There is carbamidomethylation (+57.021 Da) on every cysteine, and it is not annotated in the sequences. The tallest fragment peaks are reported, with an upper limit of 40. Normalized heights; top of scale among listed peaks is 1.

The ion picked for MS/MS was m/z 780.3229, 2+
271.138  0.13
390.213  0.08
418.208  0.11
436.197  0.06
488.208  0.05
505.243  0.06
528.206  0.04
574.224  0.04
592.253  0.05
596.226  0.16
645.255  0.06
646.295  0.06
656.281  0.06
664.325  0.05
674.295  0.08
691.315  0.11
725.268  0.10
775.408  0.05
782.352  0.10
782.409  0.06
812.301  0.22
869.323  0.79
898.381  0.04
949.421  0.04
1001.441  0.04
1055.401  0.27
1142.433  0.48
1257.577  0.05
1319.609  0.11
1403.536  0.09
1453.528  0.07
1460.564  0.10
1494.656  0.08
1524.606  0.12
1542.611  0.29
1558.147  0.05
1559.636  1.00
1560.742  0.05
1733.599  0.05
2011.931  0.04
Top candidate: VGNFSWGSECCTR [0.99]
PTMs: only the fixed ones; Elemental formula: C64H94N20O22S2; Precursor mass error: +1.2 ppm; Cleavages seen: 10 of 12; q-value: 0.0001
Explained peaks:
ion	m/z
b3	271.138
a4	390.213
b4	418.208
y3	436.197
b5-NH3	488.208
b5	505.243
y8++	528.206
y4	596.226
y10++	645.255
b6-NH3	674.295
b6	691.315
y5	725.268
y6	812.301
y7	869.323
y8	1055.401
y9	1142.433
y11	1403.536
y12	1460.564
prec	1559.636

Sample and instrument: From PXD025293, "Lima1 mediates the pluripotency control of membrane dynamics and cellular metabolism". Taxon: Mus musculus. The study examines the role of Lima1 in mouse embryos and pluripotent stem cells, including its control by the naive pluripotency circuit and its function in membrane blebbing and mitochondrial energetics. This proteomics dataset identifies potential Lima1 interactors by proximity-dependent biotinylation followed by enrichment of biotinylated peptides. Conditions of this sample: treatment: proximity-dependent biotinylation of Lima1 interactors; extract: anti-biotin antibody enrichment of biotinylated peptides. For digestion, trypsin was used. MS used: timsTOF Pro. Note that fragments of known charge are reported as if singly charged.